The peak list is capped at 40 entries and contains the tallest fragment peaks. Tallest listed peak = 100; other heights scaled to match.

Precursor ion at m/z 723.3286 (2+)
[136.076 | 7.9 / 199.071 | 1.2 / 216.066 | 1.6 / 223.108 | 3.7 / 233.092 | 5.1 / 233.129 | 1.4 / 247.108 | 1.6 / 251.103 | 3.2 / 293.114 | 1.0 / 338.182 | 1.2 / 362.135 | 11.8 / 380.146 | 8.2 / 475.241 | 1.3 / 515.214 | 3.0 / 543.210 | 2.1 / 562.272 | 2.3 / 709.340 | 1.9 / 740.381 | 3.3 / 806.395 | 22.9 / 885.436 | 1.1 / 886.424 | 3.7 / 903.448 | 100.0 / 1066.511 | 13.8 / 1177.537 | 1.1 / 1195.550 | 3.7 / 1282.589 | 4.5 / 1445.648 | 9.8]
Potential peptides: {"YSEYPPFSHRY": "99%"}
Modified residues: none
Theoretical neutral mass: 1444.6412 Da
Precursor mass error: +1.0 ppm
Cleavages seen: 9 of 10
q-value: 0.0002
Source protein: Store-operated calcium entry-associated regulatory factor (SARAF, Q96BY9)
Neutral mass: 1444.643 Da
Matched peaks:
- 903.45: y7
- 806.40: y6
- 1066.51: y8
- 362.14: b3-H2O
- 1445.65: precursor
- 380.15: b3
- 136.08: Imm-Y
- 233.09: b2-H2O
- 1282.59: y10
- 886.42: y7-NH3
- 223.11: a2
- 1195.55: y9
- 251.10: b2
- 515.21: a4
- 562.27: y4
- 543.21: b4
- 709.34: y5
- 475.24: y3
- 338.18: y2
- 885.44: y7-H2O
- 1177.54: y9-H2O
- 293.11: int. EY

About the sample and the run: Sample organism: Homo sapiens. Sample conditions: material: primary tumor tissue (large intestine); clinical group: colorectal adenocarcinoma; extract: HLA class I peptides (W6/32 immunoprecipitation). The analysis was done without digesting the sample with a protease. The spectra were recorded on Orbitrap Ascend.